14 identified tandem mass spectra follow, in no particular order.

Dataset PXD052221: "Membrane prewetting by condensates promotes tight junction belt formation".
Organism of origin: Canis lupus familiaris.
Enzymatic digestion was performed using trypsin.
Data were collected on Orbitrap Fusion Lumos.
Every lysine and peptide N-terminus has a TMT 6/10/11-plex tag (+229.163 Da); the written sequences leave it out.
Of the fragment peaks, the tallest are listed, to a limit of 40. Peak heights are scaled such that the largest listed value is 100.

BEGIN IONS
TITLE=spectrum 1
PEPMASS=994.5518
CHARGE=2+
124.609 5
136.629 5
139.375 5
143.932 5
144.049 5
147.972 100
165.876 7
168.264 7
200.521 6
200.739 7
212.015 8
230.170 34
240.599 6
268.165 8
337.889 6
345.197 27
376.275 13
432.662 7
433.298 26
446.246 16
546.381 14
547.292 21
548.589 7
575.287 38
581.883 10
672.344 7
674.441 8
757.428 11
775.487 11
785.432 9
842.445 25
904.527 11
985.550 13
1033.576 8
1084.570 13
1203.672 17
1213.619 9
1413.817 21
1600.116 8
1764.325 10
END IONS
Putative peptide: DTEPLGIEETQLGK [high]
Elemental formula: C81[13C]8H148N18[15N]2O30
Observed mass: 1987.089 Da
Residues whose order the peaks leave open: none
Assignments:
575.287 → b3
230.170 → cleaved tag
345.197 → b1
433.298 → y2
842.445 → b6
547.292 → a3
1413.817 → y11
1203.672 → y9
446.246 → b2
546.381 → y3
376.275 → y1
1084.570 → b8
985.550 → parent-H2O++
757.428 → a5
904.527 → y6
775.487 → y5
1213.619 → b9
785.432 → b5
268.165 → int PLG
674.441 → y4
1033.576 → y7
672.344 → b4

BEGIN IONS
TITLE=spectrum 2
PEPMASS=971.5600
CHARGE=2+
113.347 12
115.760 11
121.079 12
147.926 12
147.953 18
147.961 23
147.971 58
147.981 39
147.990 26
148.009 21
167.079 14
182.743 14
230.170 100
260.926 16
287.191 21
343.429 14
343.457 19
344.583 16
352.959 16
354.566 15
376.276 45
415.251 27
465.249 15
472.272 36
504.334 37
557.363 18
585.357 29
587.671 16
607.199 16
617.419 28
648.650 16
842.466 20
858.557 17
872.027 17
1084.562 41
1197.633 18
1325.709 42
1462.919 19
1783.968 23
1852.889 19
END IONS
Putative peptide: GQGLEQQNLQLQK [high]
Elemental formula: C78[13C]8H146N22[15N]2O26
Observed mass: 1941.105 Da
Residues whose order the peaks leave open: E5-Q6, Q7-N8
Assignments:
230.170 → cleaved tag
376.276 → y1
1325.709 → b10
1084.562 → b8
504.334 → y2
472.272 → b3
585.357 → b4
617.419 → y3
415.251 → b2
287.191 → b1
842.466 → b6
557.363 → a4
1197.633 → b9
858.557 → y5

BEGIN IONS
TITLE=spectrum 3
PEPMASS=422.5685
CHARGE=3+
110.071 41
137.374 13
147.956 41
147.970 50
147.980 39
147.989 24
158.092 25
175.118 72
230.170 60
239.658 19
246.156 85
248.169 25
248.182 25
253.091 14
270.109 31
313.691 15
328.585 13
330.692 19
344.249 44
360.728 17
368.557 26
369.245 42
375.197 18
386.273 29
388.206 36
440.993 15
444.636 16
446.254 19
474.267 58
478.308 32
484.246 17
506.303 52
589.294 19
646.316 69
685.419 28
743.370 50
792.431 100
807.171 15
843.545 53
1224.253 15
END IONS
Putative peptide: RHPGDVEAR [high]
Elemental formula: C50[13C]4H89N18[15N]O16
Observed mass: 1264.684 Da
Residues whose order the peaks leave open: none
Assignments:
792.431 → b5
246.156 → y2
175.118 → y1
646.316 → y6
230.170 → cleaved tag
474.267 → y4
506.303 → b2-NH3
743.370 → y7
110.071 → immonium H
388.206 → b5-NH3++
270.109 → int PGD
386.273 → b1
158.092 → y1-NH3
446.254 → b6++
330.692 → b4-NH3++
589.294 → y5
375.197 → y3

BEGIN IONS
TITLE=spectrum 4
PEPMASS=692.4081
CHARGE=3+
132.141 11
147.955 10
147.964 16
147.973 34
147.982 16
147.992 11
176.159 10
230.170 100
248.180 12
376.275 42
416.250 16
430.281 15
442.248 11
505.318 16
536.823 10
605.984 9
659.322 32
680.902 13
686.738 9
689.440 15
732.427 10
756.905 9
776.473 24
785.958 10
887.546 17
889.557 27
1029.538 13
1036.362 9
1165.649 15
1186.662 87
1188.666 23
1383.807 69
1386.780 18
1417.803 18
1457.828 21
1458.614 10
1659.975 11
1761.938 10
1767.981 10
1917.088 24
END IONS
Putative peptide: WNKPSDISAIEK [high]
Elemental formula: C86[13C]12H158N19[15N]3O26
Observed mass: 2074.202 Da
Residues whose order the peaks leave open: N2-K3, P4-D6
Assignments:
230.170 → cleaved tag
1186.662 → b6
376.275 → y1
889.557 → y6
776.473 → y5
1188.666 → y9
1457.828 → b9
1386.780 → b8
887.546 → b3
416.250 → b1
505.318 → y2
689.440 → y4
1659.975 → y11
785.958 → b10++
686.738 → parent-NH3+++

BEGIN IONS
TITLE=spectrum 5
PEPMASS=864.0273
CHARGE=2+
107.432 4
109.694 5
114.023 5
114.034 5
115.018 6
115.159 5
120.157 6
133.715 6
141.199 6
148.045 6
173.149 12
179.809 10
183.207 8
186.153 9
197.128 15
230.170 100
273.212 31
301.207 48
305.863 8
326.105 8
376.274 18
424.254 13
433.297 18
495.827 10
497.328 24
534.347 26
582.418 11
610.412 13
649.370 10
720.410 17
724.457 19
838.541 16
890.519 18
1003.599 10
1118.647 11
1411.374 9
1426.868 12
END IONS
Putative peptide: APVINIGIADTGK [high]
Elemental formula: C72[13C]8H137N17[15N]2O22
Observed mass: 1726.040 Da
Residues whose order the peaks leave open: P2-V3, G7-I8
Assignments:
230.170 → cleaved tag
301.207 → b1
273.212 → a1
534.347 → y3
497.328 → b3
724.457 → b5
376.274 → y1
890.519 → y7
433.297 → y2
720.410 → y5
197.128 → int PV
424.254 → int PVIN
610.412 → b4
582.418 → a4
1003.599 → y8
649.370 → y4

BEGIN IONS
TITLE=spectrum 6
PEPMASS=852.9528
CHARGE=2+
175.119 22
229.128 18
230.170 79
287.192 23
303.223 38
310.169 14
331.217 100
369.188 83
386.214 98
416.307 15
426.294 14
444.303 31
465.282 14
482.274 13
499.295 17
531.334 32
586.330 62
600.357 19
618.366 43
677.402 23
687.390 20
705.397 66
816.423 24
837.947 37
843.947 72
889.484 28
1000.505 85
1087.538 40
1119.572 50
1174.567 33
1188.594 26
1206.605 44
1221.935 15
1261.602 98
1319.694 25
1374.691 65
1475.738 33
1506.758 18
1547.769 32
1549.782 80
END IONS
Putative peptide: TISSSPSTESLPGGR [high]
Elemental formula: C68[13C]4H122N19[15N]O27
Observed mass: 1703.891 Da
Residues whose order the peaks leave open: P6-S7, T8-E9, P12-G14
Assignments:
331.217 → b1
1261.602 → y13
386.214 → y4
1000.505 → y10
369.188 → y4-NH3
230.170 → cleaved tag
843.947 → parent-H2O++
705.397 → b5
1374.691 → y14
586.330 → y6
1119.572 → b9
1206.605 → b10
618.366 → b4
1087.538 → y11
303.223 → a1
1174.567 → y12
531.334 → b3
444.303 → b2
889.484 → b7
1188.594 → b10-H2O
1319.694 → b11
816.423 → y8
677.402 → a5
175.119 → y1
687.390 → b5-H2O
600.357 → b4-H2O
499.295 → y5
416.307 → a2
426.294 → b2-H2O
482.274 → y5-NH3

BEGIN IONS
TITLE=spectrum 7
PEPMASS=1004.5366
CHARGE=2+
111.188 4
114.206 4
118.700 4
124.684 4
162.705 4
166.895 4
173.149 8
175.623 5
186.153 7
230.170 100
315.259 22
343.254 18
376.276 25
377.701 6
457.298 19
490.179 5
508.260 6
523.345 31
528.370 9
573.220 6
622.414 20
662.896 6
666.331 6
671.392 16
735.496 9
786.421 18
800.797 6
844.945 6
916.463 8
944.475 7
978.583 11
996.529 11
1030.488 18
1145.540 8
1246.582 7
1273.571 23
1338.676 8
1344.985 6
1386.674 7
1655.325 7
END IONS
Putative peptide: INVDDEDNEIVFK [high]
Elemental formula: C83[13C]8H144N18[15N]2O30
Observed mass: 2007.059 Da
Residues whose order the peaks leave open: V3-D4, E6-D7, N8-E9
Assignments:
230.170 → cleaved tag
523.345 → y2
376.276 → y1
1273.571 → b9
315.259 → a1
622.414 → y3
457.298 → b2
343.254 → b1
786.421 → b5
1030.488 → b7
671.392 → b4
978.583 → y6
528.370 → a3
735.496 → y4

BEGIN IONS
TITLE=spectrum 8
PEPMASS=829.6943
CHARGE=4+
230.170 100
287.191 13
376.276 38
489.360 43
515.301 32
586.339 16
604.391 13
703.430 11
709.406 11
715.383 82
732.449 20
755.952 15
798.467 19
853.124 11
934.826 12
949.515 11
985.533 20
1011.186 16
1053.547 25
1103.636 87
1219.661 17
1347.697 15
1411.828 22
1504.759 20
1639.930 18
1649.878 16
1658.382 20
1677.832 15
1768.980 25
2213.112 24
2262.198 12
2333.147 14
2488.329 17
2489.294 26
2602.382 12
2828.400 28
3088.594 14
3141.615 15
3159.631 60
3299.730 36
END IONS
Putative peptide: GVEAEIPEKVEEAEEDSQRQDLK [high]
Elemental formula: C133[13C]12H238N33[15N]3O51
Observed mass: 3314.748 Da
Residues whose order the peaks leave open: V2-E3, P7-E8, A13-E14, E15-D16, S17-R19
Assignments:
230.170 → cleaved tag
1103.636 → y7
715.383 → b5
489.360 → y2
376.276 → y1
515.301 → b3
1768.980 → b12
2213.112 → b16
1411.828 → b9
1658.382 → parent++
732.449 → y4
1639.930 → b11
2488.329 → y17
586.339 → b4
755.952 → b10++
1347.697 → y9
287.191 → b1
604.391 → y3
2262.198 → y15

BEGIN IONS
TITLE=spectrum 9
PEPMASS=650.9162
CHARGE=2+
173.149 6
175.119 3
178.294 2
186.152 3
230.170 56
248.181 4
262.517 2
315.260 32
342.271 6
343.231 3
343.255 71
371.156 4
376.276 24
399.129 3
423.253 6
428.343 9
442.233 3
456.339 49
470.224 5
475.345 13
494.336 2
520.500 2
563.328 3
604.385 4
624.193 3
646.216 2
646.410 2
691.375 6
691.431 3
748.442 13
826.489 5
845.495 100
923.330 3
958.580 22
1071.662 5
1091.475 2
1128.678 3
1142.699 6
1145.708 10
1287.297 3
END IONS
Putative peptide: IIPGSEVK [high]
Elemental formula: C54[13C]8H107N11[15N]2O16
Observed mass: 1299.818 Da
Residues whose order the peaks leave open: G4-S5
Assignments:
845.495 → y6
343.255 → b1
230.170 → cleaved tag
456.339 → b2
315.260 → a1
376.276 → y1
958.580 → y7
475.345 → y2
748.442 → y5
428.343 → a2
423.253 → y6++
826.489 → b6
470.224 → int PGSEV
604.385 → y3
371.156 → int PGSE

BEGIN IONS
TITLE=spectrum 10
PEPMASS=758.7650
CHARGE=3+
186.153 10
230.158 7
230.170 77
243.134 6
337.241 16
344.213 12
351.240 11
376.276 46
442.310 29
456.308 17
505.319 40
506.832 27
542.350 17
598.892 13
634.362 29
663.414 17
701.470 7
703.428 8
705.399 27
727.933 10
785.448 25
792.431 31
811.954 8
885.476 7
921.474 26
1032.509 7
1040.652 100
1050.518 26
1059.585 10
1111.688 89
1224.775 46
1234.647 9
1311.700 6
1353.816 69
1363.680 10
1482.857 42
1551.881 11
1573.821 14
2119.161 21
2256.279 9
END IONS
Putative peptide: NKPIEALEESAEEK [high]
Elemental formula: C91[13C]12H171N20[15N]3O33
Observed mass: 2273.273 Da
Residues whose order the peaks leave open: P3-I4
Assignments:
1040.652 → b5
1111.688 → b6
230.170 → cleaved tag
1353.816 → b8
376.276 → y1
1224.775 → b7
1482.857 → b9
505.319 → y2
792.431 → y5
634.362 → y3
705.399 → y4
1050.518 → y7
921.474 → y6
785.448 → b10++
456.308 → b4++
1573.821 → y12
344.213 → b1
351.240 → b2++
1551.881 → b10-H2O
1363.680 → y10
1234.647 → y9
811.954 → b11-H2O++
1032.509 → y7-H2O
701.470 → b2
243.134 → int IE

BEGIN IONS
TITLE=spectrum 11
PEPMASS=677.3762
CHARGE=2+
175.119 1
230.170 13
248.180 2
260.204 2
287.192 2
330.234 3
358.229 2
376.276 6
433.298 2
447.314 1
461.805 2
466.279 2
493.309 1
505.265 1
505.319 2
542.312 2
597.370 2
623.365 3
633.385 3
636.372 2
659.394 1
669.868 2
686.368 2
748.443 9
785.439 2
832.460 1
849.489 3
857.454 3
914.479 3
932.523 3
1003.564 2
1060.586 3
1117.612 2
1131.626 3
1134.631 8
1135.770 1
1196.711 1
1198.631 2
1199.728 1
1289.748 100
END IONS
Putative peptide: GAM[+15.9949]TGSVEK [fairly high]
Elemental formula: C51[13C]8H102N12[15N]2O19S
Observed mass: 1352.738 Da
Residues whose order the peaks leave open: G5-V7
Assignments:
230.170 → cleaved tag
748.443 → y5
376.276 → y1
849.489 → y6
914.479 → b8-CH4SO
330.234 → a2
932.523 → y7-CH4SO
358.229 → b2
505.319 → y2
785.439 → b7-CH4SO
287.192 → b1
686.368 → b6-CH4SO
1003.564 → y8-CH4SO
542.312 → b4-CH4SO
832.460 → y6-NH3
505.265 → b3

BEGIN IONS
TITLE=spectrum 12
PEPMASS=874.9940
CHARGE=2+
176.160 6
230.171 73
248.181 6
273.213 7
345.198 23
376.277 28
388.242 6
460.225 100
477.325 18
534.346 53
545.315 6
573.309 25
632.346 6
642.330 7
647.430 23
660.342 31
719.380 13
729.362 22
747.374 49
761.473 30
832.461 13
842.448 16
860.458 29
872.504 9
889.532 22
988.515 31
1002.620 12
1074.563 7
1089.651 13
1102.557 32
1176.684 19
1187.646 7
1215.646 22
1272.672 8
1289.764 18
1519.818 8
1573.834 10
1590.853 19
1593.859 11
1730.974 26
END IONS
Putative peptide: DDLSSIQNLGTK [high]
Elemental formula: C69[13C]8H131N17[15N]2O26
Observed mass: 1747.973 Da
Residues whose order the peaks leave open: none
Assignments:
460.225 → b2
230.171 → cleaved tag
534.346 → y3
747.374 → b5
1102.557 → b8
660.342 → b4
988.515 → b7
761.473 → y5
860.458 → b6
376.277 → y1
573.309 → b3
647.430 → y4
345.198 → b1
889.532 → y6
1215.646 → b9
729.362 → b5-H2O
1176.684 → y9
477.325 → y2
1289.764 → y10
842.448 → b6-H2O
832.461 → a6
719.380 → a5
1089.651 → y8
1002.620 → y7
872.504 → y6-NH3
1272.672 → b10
1187.646 → a9
1074.563 → a8
642.330 → b4-H2O
545.315 → a3
632.346 → a4

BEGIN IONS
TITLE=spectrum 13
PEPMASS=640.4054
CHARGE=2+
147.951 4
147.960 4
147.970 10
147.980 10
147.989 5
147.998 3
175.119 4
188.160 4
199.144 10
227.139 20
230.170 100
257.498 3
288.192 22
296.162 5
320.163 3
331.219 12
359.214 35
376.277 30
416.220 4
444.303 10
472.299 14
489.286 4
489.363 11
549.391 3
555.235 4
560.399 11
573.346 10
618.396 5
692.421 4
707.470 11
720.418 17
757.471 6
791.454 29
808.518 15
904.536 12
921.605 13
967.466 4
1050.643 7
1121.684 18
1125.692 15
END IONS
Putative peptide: EITFAIK [high]
Elemental formula: C55[13C]8H104N10[15N]2O15
Observed mass: 1278.796 Da
Residues whose order the peaks leave open: none
Assignments:
230.170 → cleaved tag
359.214 → b1
376.277 → y1
791.454 → b5
720.418 → b4
808.518 → y5
472.299 → b2
921.605 → y6
904.536 → b6
331.219 → a1
489.363 → y2
707.470 → y4
560.399 → y3
444.303 → a2
573.346 → b3
692.421 → a4
320.163 → int TFA

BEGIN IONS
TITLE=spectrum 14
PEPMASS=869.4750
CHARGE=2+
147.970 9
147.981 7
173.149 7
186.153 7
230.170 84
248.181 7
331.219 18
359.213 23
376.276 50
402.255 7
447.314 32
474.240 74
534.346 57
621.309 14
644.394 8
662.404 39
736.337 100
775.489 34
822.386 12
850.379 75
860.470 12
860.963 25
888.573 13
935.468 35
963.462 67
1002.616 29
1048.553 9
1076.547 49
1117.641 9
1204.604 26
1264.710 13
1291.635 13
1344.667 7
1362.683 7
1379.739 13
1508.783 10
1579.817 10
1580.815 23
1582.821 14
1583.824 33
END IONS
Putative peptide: EDFDNLLQSAK [high]
Elemental formula: C71[13C]8H126N16[15N]2O25
Observed mass: 1736.935 Da
Residues whose order the peaks leave open: none
Assignments:
736.337 → b4
230.170 → cleaved tag
850.379 → b5
474.240 → b2
963.462 → b6
534.346 → y3
376.276 → y1
1076.547 → b7
662.404 → y4
935.468 → a6
775.489 → y5
447.314 → y2
1002.616 → y7
1204.604 → b8
860.963 → parent-NH3++
359.213 → b1
331.219 → a1
621.309 → b3
1291.635 → b9
888.573 → y6
1379.739 → y10
1264.710 → y9
822.386 → a5
860.470 → parent-H2O++
1117.641 → y8
1048.553 → a7
644.394 → y4-H2O
1344.667 → b10-H2O
1362.683 → b10